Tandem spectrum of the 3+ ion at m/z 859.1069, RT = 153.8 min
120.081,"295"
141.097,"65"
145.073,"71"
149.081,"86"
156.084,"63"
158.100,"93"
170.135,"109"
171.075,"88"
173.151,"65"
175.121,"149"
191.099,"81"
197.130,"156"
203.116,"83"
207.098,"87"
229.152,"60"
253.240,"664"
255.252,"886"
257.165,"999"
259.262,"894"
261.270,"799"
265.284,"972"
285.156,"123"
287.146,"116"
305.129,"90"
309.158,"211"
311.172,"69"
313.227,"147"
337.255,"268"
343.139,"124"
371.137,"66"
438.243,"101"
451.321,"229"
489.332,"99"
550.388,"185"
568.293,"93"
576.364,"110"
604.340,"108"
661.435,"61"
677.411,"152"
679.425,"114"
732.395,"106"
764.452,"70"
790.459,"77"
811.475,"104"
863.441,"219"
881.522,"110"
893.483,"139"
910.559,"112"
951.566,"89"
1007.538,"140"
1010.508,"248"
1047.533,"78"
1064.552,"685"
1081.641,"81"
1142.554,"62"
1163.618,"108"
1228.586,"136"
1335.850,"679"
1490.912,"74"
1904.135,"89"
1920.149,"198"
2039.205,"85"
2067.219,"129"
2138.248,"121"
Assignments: 175.121 = y1 +R, 604.340 = y5, 732.395 = y6 +Q, 863.441 = y7 +M, 1010.508 = y8 +F, 1228.586 = y10 +SM, 489.332 = b2 +[+304.2071]-AL, 576.364 = b3 +S, 677.411 = b4 +T, 764.452 = b5 +S, 893.483 = b6 +E, 1007.538 = b7 +N, 1064.552 = b8 +G, 1163.618 = b9 +V, 1047.533 = b8-NH3, 120.081 = imm(F)
Rank 1: [+304.2071]-ALSTSENGVALSMFMQNTLTR (confident)
Mods: a TMTpro tag on the N-terminus
Calculated monoisotopic mass: 2574.3106 Da
Explained intensity: 22%
Backbone bonds with an ion: 14 of 20
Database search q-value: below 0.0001
Protein: Ethylmalonyl-CoA decarboxylase (Echdc1, A0A9J7JDF5)
Organism: Cricetulus griseus
Precursor neutral mass: 2574.299 Da
Likely interfering peptide: [+304.2071]-VETGVLK[+304.2071]PGMVVTFAPVNVTTEVK[+304.2071] [z=4] - 451.321 = y1, 550.388 = y2, 679.425 = y3, 790.459 = b5, 881.522 = y5, 1335.850 = b7, 1920.149 = b13, 2067.219 = b14, 2138.248 = b15

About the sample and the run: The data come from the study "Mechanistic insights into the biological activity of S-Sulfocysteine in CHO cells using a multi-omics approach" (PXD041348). The sample material stems from Cricetulus griseus. The sample: run type: fraction series; strain: CHO-K1 GS; material: cells; extract: tryptic peptides, high pH reversed-phase fraction; fraction: fraction 4. The protease here was trypsin. Data acquired on timsTOF Pro.